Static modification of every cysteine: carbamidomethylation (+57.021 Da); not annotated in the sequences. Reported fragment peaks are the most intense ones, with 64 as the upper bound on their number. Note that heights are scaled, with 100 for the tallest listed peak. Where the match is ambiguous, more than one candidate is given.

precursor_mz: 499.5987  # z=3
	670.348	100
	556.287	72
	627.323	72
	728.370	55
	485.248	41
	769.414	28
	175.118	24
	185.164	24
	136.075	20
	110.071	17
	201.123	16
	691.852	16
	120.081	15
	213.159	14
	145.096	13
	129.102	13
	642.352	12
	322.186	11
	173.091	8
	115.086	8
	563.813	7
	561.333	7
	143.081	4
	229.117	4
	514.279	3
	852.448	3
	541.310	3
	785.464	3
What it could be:
#1 VVRGEEVTAAYFR - 0.99
Mods: none
Chemical formula: C67H105N19O20
Explained intensity: 83%
Backbone bonds with an ion: 8 of 12
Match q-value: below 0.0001
Protein: ATP-grasp fold RimK-type domain-containing protein (PP_3706, Q88GL5)
Position in protein: 58-70
Taxon: Pseudomonas putida
Neutral mass: 1495.774 Da
Residues whose order the peaks leave open: V1-E5
Assigned peaks:
b6	670.348
y4	556.287
y5	627.323
y6	728.370
y3	485.248
b7	769.414
y1	175.118
Imm-Y	136.075
internal VT	201.123
Imm-F	120.081
internal TA-CO	145.096
a6	642.352
y2	322.186
internal TA	173.091
internal AA-CO	115.086
internal AA	143.081
internal EV	229.117
b8-H2O	852.448
b5	541.310

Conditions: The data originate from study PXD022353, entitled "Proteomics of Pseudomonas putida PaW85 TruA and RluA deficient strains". Species sampled: Pseudomonas putida KT2440. The sample: strain: PaW85 (KT2440 isogenic); material: whole cells; genotype: rluA deletion; medium: M9 glucose + casamino acids; time: mid-log phase. Digested with trypsin. Acquired on LTQ Orbitrap XL.